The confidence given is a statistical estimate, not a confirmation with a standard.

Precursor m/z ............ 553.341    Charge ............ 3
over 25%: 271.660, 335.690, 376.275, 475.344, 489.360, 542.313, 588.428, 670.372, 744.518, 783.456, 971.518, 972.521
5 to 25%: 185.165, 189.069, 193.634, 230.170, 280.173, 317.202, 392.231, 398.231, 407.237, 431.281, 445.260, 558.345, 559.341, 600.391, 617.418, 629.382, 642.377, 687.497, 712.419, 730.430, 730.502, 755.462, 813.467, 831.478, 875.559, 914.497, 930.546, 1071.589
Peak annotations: 189.069 [internal-MG]; 230.170 [cleaved tag]; 317.202 [b1]; 376.275 [y1]; 475.344 [y2]; 542.313 [b3]; 588.428 [y3]; 642.377 [a4]; 670.372 [b4]; 687.497 [y4]; 744.518 [y5]; 755.462 [a5]; 783.456 [b5]; 875.559 [y6]; 914.497 [b6]; 971.518 [b7]; 972.521 [b7 iso1]
Ranked matches:
1. [+229.1629]-SPQQIMGVLVK[+229.1629]	0.99
Molecular formula: C69[13C]8H134N16[15N]2O19S
Measured neutral mass: 1657.001 Da
Order taken from the database: P2-Q3

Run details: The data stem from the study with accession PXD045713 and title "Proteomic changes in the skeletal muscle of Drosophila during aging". This one is from Drosophila melanogaster. Experimental condition: run type: fraction series; strain: w1118; material: thorax (skeletal muscle), male; mixed conditions: age 1 week and 8 weeks; fraction: 13. The protease used was trypsin. Spectra were acquired by HCD fragmentation; the instrument was Orbitrap Fusion.